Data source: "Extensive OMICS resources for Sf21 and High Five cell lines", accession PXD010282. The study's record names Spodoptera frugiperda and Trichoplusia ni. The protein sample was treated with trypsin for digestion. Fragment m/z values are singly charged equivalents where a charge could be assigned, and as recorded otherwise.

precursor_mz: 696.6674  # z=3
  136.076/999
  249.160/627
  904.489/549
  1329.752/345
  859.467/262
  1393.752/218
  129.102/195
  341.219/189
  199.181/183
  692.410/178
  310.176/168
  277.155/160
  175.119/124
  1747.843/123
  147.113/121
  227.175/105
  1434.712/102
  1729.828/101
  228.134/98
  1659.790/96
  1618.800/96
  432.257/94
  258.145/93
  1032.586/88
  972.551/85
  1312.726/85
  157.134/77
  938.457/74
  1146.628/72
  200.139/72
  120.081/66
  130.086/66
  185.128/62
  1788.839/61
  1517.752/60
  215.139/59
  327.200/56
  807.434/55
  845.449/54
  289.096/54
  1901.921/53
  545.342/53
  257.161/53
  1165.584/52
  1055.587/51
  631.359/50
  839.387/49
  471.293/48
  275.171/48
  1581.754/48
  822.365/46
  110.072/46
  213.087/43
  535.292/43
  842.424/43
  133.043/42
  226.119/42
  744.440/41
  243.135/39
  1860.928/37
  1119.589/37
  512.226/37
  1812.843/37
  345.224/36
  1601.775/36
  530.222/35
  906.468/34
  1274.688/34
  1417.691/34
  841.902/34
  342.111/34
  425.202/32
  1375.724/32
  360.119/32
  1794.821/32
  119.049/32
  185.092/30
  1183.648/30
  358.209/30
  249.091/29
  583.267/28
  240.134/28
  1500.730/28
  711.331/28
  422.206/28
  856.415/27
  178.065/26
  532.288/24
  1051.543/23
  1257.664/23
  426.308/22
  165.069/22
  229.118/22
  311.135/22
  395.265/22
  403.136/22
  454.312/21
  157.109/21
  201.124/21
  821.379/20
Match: YLETM(ox)C(cam)QNKPDFLSGIR
Certainty: high, 99%
Formula: C90H142N24O29S2; Monoisotopic mass: 2086.9816 Da; Bonds covered: 14 of 16; Source protein: Protein N-lysine methyltransferase METTL21D (LOC118270027, A0A2H1X3G8); Location: 52-68; Organism: Spodoptera frugiperda; Observed mass: 2086.980 Da; Stretches of unproven order: Y1-L2, G15-I16
Peak labels: {"y1": 175.119, "y3": 345.224, "y4": 432.257, "y5": 545.342, "y6": 692.410, "y7": 807.434, "y8": 904.489, "y9": 1032.586, "y10": 1146.628, "y11": 1274.688, "y12": 1434.712, "y13": 1581.754, "y14(2+)": 841.902, "b2": 277.155, "y1-H2O": 157.109, "y11-NH3": 1257.664, "y12-NH3": 1417.691, "y13-CH4SO": 1517.752, "y14-CH4SO": 1618.800, "y15-CH4SO": 1747.843, "y15-NH3": 1794.821, "y16-CH4SO": 1860.928, "a2": 249.160, "int(PD-CO)": 185.092, "int(LS)": 201.124, "int(PD)": 213.087, "int(LE-CO)": 215.139, "int(LSG-H2O)": 240.134, "int(LE)": 243.135, "int(TM(ox))": 249.091, "int(LSG)": 258.145, "int(C(cam)Q)": 289.096, "immonium F": 120.081, "immonium C(cam)": 133.043, "immonium Y": 136.076}